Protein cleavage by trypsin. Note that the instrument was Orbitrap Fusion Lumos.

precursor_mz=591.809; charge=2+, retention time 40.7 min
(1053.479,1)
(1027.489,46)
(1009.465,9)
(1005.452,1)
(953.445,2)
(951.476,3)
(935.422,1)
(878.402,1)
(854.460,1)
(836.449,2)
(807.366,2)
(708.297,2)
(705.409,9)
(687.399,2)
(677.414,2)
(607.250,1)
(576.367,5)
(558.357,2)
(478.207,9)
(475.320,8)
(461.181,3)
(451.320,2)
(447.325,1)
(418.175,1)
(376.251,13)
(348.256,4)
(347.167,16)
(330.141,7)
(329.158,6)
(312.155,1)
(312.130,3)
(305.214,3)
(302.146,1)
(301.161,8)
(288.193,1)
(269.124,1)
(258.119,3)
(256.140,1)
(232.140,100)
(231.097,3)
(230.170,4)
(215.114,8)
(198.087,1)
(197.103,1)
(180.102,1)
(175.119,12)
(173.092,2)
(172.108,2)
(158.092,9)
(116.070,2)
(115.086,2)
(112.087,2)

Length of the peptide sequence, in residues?
It contains 8 residues.

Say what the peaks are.
175.119 y1 +R
232.140 y2 +G
347.167 y3 +N(+0.98)
478.207 y4 +M
607.250 y5 +E
708.297 y6 +T
807.366 y7 +V
376.251 b1 +(+304.21)-A
475.320 b2 +V
576.367 b3 +T
705.409 b4 +E
836.449 b5 +M
951.476 b6 +N(+0.98)
158.092 y1-NH3
215.114 y2-NH3
329.158 y3-H2O
330.141 y3-NH3
461.181 y4-NH3
231.097 y4-NH3++
558.357 b3-H2O
687.399 b4-H2O
348.256 a1
447.325 a2
677.414 a4
112.087 R-NH3 immonium
305.214 tag ion

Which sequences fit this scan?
{"(+304.21)-AVTEMN(+0.98)GR": "high"}

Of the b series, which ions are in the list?
b1, b2, b3, b4, b5 and b6.

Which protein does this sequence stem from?
Polyadenylate-binding protein 1 (Pabpc1, P29341), residues 349 to 356 (shared; other genes: 2).

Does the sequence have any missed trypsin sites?
Count: 0.